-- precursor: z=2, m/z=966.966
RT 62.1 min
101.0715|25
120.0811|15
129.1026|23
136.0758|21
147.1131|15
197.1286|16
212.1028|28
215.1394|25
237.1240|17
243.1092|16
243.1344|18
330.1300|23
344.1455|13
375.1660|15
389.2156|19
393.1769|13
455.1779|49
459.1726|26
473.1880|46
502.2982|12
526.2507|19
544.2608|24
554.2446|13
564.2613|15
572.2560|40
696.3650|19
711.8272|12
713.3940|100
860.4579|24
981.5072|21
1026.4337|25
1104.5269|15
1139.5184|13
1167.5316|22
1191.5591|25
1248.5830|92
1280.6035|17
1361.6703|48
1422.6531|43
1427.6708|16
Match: YTQLFINNEFVDSASGK (90%)
PTMs: none
Elemental formula: C87H129N21O29
Bonds covered: 6 of 16
Source protein: Retinal dehydrogenase 1-like (LOC116308659, A0A6P8J5M4)
Position in protein: 15-31
Observed mass: 1931.917 Da
Order not fixed by the main ion series: Y1-Q3, N7-V11, D12-G16
Fragment annotation:
101.0715|25 [imm. Q]
120.0811|15 [imm. F]
129.1026|23 [y1-H2O]
136.0758|21 [imm. Y]
147.1131|15 [y1]
197.1286|16 [?]
212.1028|28 [?]
215.1394|25 [?]
237.1240|17 [a2]
243.1092|16 [?]
243.1344|18 [?]
330.1300|23 [?]
344.1455|13 [?]
375.1660|15 [b3-H2O]
389.2156|19 [?]
393.1769|13 [b3]
455.1779|49 [?]
459.1726|26 [?]
473.1880|46 [?]
502.2982|12 [?]
526.2507|19 [?]
544.2608|24 [?]
554.2446|13 [?]
564.2613|15 [y6]
572.2560|40 [?]
696.3650|19 [?]
711.8272|12 [?]
713.3940|100 [?]
860.4579|24 [?]
981.5072|21 [?]
1026.4337|25 [?]
1104.5269|15 [?]
1139.5184|13 [?]
1167.5316|22 [y11]
1191.5591|25 [?]
1248.5830|92 [?]
1280.6035|17 [y12]
1361.6703|48 [?]
1422.6531|43 [?]
1427.6708|16 [y13]

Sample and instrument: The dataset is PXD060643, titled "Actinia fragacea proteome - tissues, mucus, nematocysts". The sample was prepared from Actinia fragacea. Conditions of this sample: extract: SDT buffer protein extract, trypsin digest. Proteins were proteolysed with trypsin. MS instrument: Q Exactive HF | fragmentation: HCD.